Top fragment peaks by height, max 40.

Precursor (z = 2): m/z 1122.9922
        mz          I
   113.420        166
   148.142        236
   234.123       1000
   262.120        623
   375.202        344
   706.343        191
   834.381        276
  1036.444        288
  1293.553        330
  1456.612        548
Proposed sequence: NFLGDELYEQSDEEQDSVK - fairly confident, 90%
Elemental formula: C95H141N23O40; Matched intensity: 85%; Bond coverage: 6 of 18; Specificity: one end was not made by the enzyme; Order not shown by the fragments: N1-F2, G4-L7, E9-Q10, S11-D12, E13-K19
Peak labels: y7+ = 834.38, y9+ = 1036.44, y11+ = 1293.55, y12+ = 1456.61, b2+ = 262.12, b3+ = 375.20, a2+ = 234.12

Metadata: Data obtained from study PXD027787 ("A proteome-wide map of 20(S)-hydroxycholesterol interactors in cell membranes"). The biological material was derived from Mus musculus. Sample conditions: strain: NIH3T3; material: cell lysate; extract: biotinylated 20(S)-hydroxycholesterol probe pulldown. The enzyme used for digestion was trypsin. Fragmentation = HCD.